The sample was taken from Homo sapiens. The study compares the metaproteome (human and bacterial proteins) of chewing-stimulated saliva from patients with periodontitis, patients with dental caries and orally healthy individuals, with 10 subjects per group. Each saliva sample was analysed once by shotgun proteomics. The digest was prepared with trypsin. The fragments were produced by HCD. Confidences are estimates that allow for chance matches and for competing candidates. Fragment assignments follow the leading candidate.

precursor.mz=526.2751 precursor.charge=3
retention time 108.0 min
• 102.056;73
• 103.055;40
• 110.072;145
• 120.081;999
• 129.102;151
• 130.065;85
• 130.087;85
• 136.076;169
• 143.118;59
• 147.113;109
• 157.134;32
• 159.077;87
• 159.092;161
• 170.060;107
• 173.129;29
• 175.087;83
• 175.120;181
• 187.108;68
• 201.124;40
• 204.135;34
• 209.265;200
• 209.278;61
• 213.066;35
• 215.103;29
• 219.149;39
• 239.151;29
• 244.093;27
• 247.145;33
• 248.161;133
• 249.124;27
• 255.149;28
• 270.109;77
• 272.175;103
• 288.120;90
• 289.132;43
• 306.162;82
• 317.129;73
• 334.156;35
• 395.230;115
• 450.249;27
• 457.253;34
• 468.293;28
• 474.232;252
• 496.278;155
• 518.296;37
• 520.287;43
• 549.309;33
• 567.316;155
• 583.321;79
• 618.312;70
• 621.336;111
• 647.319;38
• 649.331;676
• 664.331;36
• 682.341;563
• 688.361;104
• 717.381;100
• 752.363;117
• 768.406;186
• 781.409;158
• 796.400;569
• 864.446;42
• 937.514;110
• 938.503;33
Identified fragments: {"120.081": "immonium F", "649.331": "b5", "796.400": "b6", "682.341": "y6", "768.406": "a6", "136.076": "immonium Y", "781.409": "y7", "496.278": "y4", "567.316": "y5", "129.102": "y1-H2O", "248.161": "y2", "395.230": "y3", "621.336": "a5", "147.113": "y1", "288.120": "internal DAT", "130.087": "y1-NH3", "270.109": "internal DAT-H2O", "102.056": "immonium E", "187.108": "internal VD-CO", "520.287": "b4", "219.149": "internal FV-CO", "664.331": "y6-H2O", "549.309": "y5-H2O", "247.145": "internal FV", "239.151": "b2-NH3", "215.103": "internal VD", "249.124": "internal TF"}
Peptide: VRYTEFVDATFTK
Assignment confidence: confident, 99%
Mods: none | Formula: C73H109N17O22 | Calculated monoisotopic mass: 1575.7933 Da | Precursor mass error: +6.4 ppm | Explained intensity: 63% | Taxon: Homo sapiens | Neutral mass: 1575.803 Da